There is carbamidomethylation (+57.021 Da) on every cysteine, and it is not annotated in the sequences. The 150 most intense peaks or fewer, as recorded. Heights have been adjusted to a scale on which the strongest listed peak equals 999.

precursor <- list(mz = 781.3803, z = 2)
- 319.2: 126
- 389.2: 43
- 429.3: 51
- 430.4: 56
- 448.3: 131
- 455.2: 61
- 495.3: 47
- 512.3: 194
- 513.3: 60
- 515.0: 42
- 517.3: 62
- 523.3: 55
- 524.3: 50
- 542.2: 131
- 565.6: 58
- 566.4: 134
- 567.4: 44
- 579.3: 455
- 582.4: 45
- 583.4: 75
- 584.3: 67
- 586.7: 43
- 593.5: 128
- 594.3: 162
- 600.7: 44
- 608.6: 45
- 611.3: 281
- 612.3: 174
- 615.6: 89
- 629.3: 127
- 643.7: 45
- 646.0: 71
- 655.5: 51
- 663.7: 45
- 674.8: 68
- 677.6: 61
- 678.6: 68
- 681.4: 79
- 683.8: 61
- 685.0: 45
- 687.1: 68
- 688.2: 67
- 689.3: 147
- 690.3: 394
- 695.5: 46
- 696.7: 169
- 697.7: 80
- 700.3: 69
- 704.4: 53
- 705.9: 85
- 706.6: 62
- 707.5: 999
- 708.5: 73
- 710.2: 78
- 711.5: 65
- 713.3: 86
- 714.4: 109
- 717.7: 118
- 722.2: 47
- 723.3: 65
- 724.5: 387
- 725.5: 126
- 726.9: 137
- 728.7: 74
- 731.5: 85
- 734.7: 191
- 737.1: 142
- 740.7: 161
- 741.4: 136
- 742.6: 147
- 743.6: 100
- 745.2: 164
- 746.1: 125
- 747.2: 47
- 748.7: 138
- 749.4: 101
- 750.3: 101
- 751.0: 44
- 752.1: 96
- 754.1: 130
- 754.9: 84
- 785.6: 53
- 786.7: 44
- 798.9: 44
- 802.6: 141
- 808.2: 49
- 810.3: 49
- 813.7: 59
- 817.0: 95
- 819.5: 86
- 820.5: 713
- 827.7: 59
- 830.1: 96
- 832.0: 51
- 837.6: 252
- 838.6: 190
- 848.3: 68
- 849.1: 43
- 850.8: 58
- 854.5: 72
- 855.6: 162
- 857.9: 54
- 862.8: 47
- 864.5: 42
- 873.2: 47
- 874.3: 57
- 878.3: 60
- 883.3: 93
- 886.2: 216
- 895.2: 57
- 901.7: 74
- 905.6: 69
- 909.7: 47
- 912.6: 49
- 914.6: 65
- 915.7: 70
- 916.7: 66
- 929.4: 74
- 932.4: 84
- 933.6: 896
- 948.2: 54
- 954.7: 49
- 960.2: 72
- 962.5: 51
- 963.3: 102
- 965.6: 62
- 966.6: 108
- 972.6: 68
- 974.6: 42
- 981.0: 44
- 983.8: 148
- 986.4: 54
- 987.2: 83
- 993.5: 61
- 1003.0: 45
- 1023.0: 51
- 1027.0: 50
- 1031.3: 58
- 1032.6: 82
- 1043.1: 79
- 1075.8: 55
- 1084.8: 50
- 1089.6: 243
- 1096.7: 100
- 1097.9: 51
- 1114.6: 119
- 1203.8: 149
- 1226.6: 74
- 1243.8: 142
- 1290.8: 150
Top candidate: EAASNGVLIQMEKGD
Chance of being right: 0.99
Modified residues: none
Formula: C64H108N18O25S
Monoisotopic mass: 1560.7454 Da
Matched intensity: 39%
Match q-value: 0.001
Neutral mass: 1560.746 Da
Termini: one end was not made by the enzyme
Order taken from the database: E1-A3, K13-D15
Fragment matches:
  319.2 y3
  430.4 y4-H2O
  448.3 y4
  512.3 b6-H2O
  579.3 y5
  690.3 y6-NH3
  707.5 y6
  708.5 y6 isotope
  724.5 b8-H2O
  742.6 b8
  820.5 y7
  837.6 b9-H2O
  855.6 b9
  915.7 y8-H2O
  933.6 y8
  965.6 b10-H2O
  966.6 b10-NH3
  983.8 b10
  1032.6 y9
  1089.6 y10
  1096.7 b11-H2O
  1097.9 b11-H2O isotope
  1203.8 y11
  1243.8 b12
  1290.8 y12

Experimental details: The study's record names Mus musculus and Rattus norvegicus. The sample: material: brain membrane fraction; genotype: HA-CBLN1 knock-in; treatment: affinity purification with anti-HA-CBLN1; method: Orbitrap Elite, CID top10. Proteins were subjected to digestion with trypsin. Fragments were measured at unit resolution, so match them within 0.5 m/z.